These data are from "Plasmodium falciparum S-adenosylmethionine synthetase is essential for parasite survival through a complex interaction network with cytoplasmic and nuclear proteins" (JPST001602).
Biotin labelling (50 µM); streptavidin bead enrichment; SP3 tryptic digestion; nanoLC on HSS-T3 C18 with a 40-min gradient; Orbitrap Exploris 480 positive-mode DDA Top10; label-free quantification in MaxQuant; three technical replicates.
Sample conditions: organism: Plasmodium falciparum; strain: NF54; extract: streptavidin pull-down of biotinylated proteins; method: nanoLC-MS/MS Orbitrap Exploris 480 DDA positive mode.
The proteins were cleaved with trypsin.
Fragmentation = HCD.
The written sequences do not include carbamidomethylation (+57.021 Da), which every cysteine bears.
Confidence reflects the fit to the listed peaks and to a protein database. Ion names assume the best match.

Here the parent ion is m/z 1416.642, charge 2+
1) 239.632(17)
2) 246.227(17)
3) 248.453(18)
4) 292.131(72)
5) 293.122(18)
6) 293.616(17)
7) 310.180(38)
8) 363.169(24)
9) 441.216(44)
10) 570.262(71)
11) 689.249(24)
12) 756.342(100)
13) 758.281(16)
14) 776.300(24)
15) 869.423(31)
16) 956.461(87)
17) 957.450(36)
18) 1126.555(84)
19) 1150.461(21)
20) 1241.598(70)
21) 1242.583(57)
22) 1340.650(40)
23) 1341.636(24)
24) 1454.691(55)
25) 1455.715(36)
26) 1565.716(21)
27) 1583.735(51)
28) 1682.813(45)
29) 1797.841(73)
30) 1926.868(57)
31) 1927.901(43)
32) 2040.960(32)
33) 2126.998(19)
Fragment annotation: 310.180 y2 | 441.216 y3 | 570.262 y4 | 756.342 y5 | 869.423 y6 | 956.461 y7 | 1126.555 y9 | 1241.598 y10 | 1340.650 y11 | 1454.691 y12 | 1583.735 y13 | 1682.813 y14 | 1797.841 y15 | 1926.868 y16 | 2126.998 y18 | 292.131 b2 | 363.169 b3 | 1150.461 b10 | 1565.716 y13-H2O | 689.249 b6-NH3 | 776.300 b7-NH3
Proposed peptide: YQANDNSLEDVENVDGLSLWEMYK, very strong, 99%
Chemical formula: C123H182N30O45S
Calculated mass: 2831.2596 Da
Share of listed intensity explained: 76%
Bond coverage: 17 of 23
Order taken from the database: Y1-Q2, N4-N6, S7-L8, G16-L17, Y23-K24